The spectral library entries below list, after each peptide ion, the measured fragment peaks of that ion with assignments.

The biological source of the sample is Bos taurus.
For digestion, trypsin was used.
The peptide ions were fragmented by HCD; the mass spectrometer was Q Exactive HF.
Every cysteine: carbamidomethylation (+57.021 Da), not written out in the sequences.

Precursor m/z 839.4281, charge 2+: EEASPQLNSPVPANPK
110.071	27	?
127.086	19	?
129.101	24	y1-18
136.075	17	?
143.117	13	?
147.113	38	y1
147.125	12	?
155.080	18	?
169.096	20	?
171.074	12	?
175.118	24	?
185.129	14	?
201.123	13	?
209.102	13	?
226.120	65	?
227.485	35	?
231.099	14	a2
234.146	34	?
241.083	16	b2-18
242.151	11	?
244.165	44	y2
256.129	58	internal-ASP
259.094	21	b2
262.118	15	?
283.141	19	internal-PAN
310.175	14	?
312.120	15	b3-18
339.199	23	?
341.216	15	?
351.203	16	?
358.207	14	y3
369.212	24	?
399.150	15	b4-18
438.233	25	?
443.230	10	?
453.244	16	y9-18^2
454.189	14	?
456.240	16	?
470.214	16	?
508.212	15	?
509.209	16	?
521.273	20	?
526.298	100	y5
539.277	32	?
606.259	11	?
607.287	16	?
608.266	12	?
610.313	20	?
622.833	14	y12-17^2
627.352	13	?
631.348	29	y12^2
635.328	10	?
640.350	11	?
642.256	15	?
653.336	69	?
663.295	10	?
672.816	26	?
680.477	10	?
684.416	19	?
709.346	11	?
711.343	16	?
719.366	13	?
722.421	51	y7
737.343	11	b7-18
778.697	11	?
809.451	44	y8
810.905	11	?
811.870	11	?
821.404	18	?
822.399	25	?
823.490	13	?
830.381	24	?
830.868	13	?
831.349	13	?
873.433	25	?
906.461	11	y9-17
923.505	54	y9
924.484	19	?
927.464	24	?
957.426	14	?
992.507	29	?
1018.535	17	?
1036.562	45	y10
1049.536	43	?
1050.523	29	?
1070.513	14	?
1120.568	30	?
1130.508	18	?
1169.563	17	?
1170.532	14	?
1190.553	12	?
1207.566	20	?
1221.603	17	?
1226.574	76	?
1239.557	15	?
1261.690	65	y12
1308.634	19	?
1309.645	23	?
1368.559	12	?
1525.673	42	?
Certainty: near certain, 99%

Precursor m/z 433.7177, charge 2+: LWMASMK
110.071	16	?
120.081	20	?
125.107	6	?
127.086	5	?
129.102	26	y1-18
130.086	19	y1-17
136.076	46	?
141.102	55	?
142.123	15	?
143.117	6	?
147.113	48	y1
152.107	11	?
155.081	7	?
158.092	7	?
159.092	25	imm(W)
169.097	6	?
169.133	8	?
171.113	6	?
173.127	7	?
175.119	50	?
181.098	8	?
183.149	7	?
187.087	21	?
187.144	70	?
189.087	7	?
197.128	24	?
197.165	7	?
201.124	8	?
203.123	12	?
205.119	7	?
212.105	6	?
213.088	6	?
215.139	34	?
217.136	7	?
227.490	10	?
231.121	5	?
233.166	7	?
235.145	18	?
258.148	11	?
261.162	7	?
263.142	11	?
267.110	10	?
272.105	7	?
272.137	12	?
272.177	30	a2
276.163	8	?
278.153	18	y2
286.141	7	?
288.204	13	?
289.160	8	?
290.116	17	?
300.170	12	b2
311.211	7	?
318.128	6	?
326.173	6	?
343.016	7	?
344.016	9	?
345.015	20	?
346.177	9	?
361.029	6	?
362.026	8	?
363.022	13	?
363.187	41	?
365.187	23	y3
376.698	7	?
380.195	20	?
389.257	6	?
417.243	9	?
419.206	5	?
420.218	5	?
425.240	7	?
436.224	38	y4
458.273	6	?
462.255	26	?
537.275	48	?
538.279	63	?
543.298	6	?
546.290	9	?
554.306	8	?
561.304	17	?
567.262	60	y5
623.353	7	?
625.327	31	?
633.351	9	?
634.347	9	?
650.360	47	?
651.362	100	?
655.338	7	?
674.388	11	?
675.343	6	?
734.404	12	?
738.426	6	?
751.405	21	?
752.408	72	?
753.367	30	?
754.354	9	?
762.400	12	?
809.469	8	?
855.453	8	?
856.459	9	?
Certainty: very likely, 95%

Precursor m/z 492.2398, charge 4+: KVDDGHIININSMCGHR
110.071	58	imm(H)
120.081	33	?
129.103	53	?
130.085	17	?
133.042	12	imm(C(cam))
136.076	39	?
143.118	27	?
147.113	57	?
155.081	11	?
157.062	25	?
157.133	12	?
159.113	15	?
171.112	18	?
173.128	37	?
175.071	27	?
175.119	70	y1
181.061	17	?
181.098	17	?
183.113	11	?
183.150	12	?
185.129	11	?
197.128	24	?
199.073	14	?
199.110	12	?
200.141	18	?
201.124	20	?
203.066	27	?
217.081	50	?
217.137	33	?
228.136	19	?
233.167	14	?
234.146	11	?
242.150	27	?
244.166	23	?
245.076	54	?
260.197	32	?
262.140	28	?
274.122	10	?
326.656	13	b6^2
361.187	10	?
369.200	46	y3
383.196	11	b7^2
391.743	29	?
409.217	10	?
427.686	14	?
435.228	11	?
435.563	14	?
461.223	10	?
470.229	42	?
476.210	12	?
477.235	11	?
478.217	29	?
480.259	13	?
481.731	13	?
482.231	14	?
483.233	26	?
483.771	17	?
488.246	17	b9-17^2
495.223	12	?
496.222	14	?
496.760	47	b9^2
509.246	12	?
512.206	12	y4-17
529.228	100	y4
537.346	26	?
539.333	10	?
553.307	12	b10^2
582.244	11	?
587.263	13	?
591.235	11	?
603.810	14	?
607.286	13	?
625.281	44	?
640.294	13	?
643.296	19	?
652.312	33	b6
660.266	31	y5
681.346	13	?
685.426	20	?
724.363	11	?
738.363	43	?
741.332	48	?
742.385	66	?
744.434	10	?
747.297	36	y6
748.313	14	?
757.387	18	?
763.410	20	?
765.379	21	b7
780.428	33	?
782.469	10	?
800.433	10	?
812.399	14	?
832.388	18	?
833.351	12	?
861.347	15	y7
870.448	12	?
878.459	15	b8
895.462	11	?
960.476	44	?
Certainty: near certain, 99%

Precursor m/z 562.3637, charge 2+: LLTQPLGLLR
110.071	18	?
120.081	47	?
136.075	6	?
143.118	4	?
147.113	3	?
158.093	3	y1-17
159.091	5	?
171.112	4	?
175.119	43	y1
183.150	4	?
185.057	4	?
185.166	7	?
197.130	5	?
199.181	25	a2
200.141	9	?
201.124	6	?
213.161	4	?
214.119	14	?
215.141	9	?
217.082	5	?
221.131	10	?
225.098	14	?
227.176	12	b2
227.497	12	?
228.136	4	?
229.130	6	?
230.116	7	?
235.110	5	?
242.150	5	?
245.078	16	?
246.157	14	?
249.125	3	?
259.106	5	?
263.103	18	?
288.202	5	y2
296.646	15	?
303.178	4	?
305.651	8	?
316.113	3	?
325.188	4	?
327.201	8	?
358.161	4	?
359.238	9	?
364.149	9	?
370.182	3	?
371.186	4	?
392.143	6	?
396.163	41	?
401.288	6	y3
456.257	11	?
458.308	6	y4
463.240	3	?
472.324	11	?
473.282	53	?
481.251	15	?
484.257	4	?
491.243	4	?
503.256	6	?
509.246	45	?
555.326	3	?
557.255	7	?
571.392	5	y5
572.351	100	?
574.271	5	?
575.261	3	?
583.327	4	?
592.283	28	?
610.290	20	?
618.289	4	?
632.353	4	?
668.443	58	y6
670.336	4	?
685.432	38	?
689.355	5	?
729.369	7	?
739.358	5	?
746.396	11	?
747.387	4	?
757.362	10	?
779.477	3	y7-17
796.484	14	?
803.418	37	?
803.595	4	?
814.477	25	?
815.496	8	?
842.438	4	?
854.378	3	?
872.389	24	?
873.404	8	?
897.550	22	y8
916.499	11	?
929.505	31	?
973.439	6	?
983.432	7	?
1001.423	24	?
1002.441	10	?
1076.568	22	?
1077.591	7	?
1086.528	4	?
1114.525	6	?
Certainty: near certain, 99%

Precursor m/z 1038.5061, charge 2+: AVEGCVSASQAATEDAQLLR
110.071	26	?
115.398	15	?
147.112	14	?
159.091	13	?
171.113	14	b2
175.118	37	y1
185.091	10	?
204.134	33	?
213.087	45	?
216.101	9	?
218.061	9	?
226.121	9	?
227.473	15	?
227.504	23	?
229.118	10	?
230.115	12	?
293.116	8	?
300.117	23	?
300.155	9	b3
304.161	10	?
329.088	13	internal-EGC-18
347.099	10	internal-EGC
359.264	16	?
369.175	16	?
371.172	9	?
374.196	10	?
387.184	12	?
390.213	12	?
395.156	9	?
407.195	10	?
413.149	15	?
430.227	10	?
446.172	10	internal-VEGC
488.308	12	?
500.180	9	?
517.208	21	b5
527.267	8	?
550.259	16	?
567.291	13	?
600.387	22	y5
616.278	11	b6
661.292	10	?
662.286	9	?
676.778	10	?
679.292	35	?
730.349	12	?
760.344	11	?
774.339	9	b8
778.360	16	?
779.368	21	?
789.413	12	?
790.401	9	?
805.296	12	?
810.411	28	?
823.353	21	?
823.844	9	?
844.445	13	y7
861.374	9	b9
929.367	11	?
929.889	18	?
938.372	15	?
945.496	26	y8
956.453	8	?
957.470	11	?
961.400	8	?
973.410	13	?
994.423	9	?
1001.477	9	?
1003.794	9	?
1016.557	42	y9
1017.537	14	?
1018.471	20	?
1019.499	13	?
1020.490	26	?
1028.994	13	?
1029.476	22	?
1087.569	55	y10
1088.608	10	?
1110.495	18	?
1117.535	17	?
1118.555	22	?
1198.616	11	y11-17
1215.642	33	y11
1225.516	10	?
1226.553	11	?
1230.618	10	?
1302.659	82	y12
1344.660	21	?
1345.678	22	?
1373.697	46	y13
1388.592	17	?
1445.621	32	?
1446.604	10	?
1459.578	12	b15-17
1460.738	100	y14
1507.734	20	?
1508.747	26	?
1559.824	25	y15
1560.774	16	?
1646.723	12	?
Certainty: near certain, 99%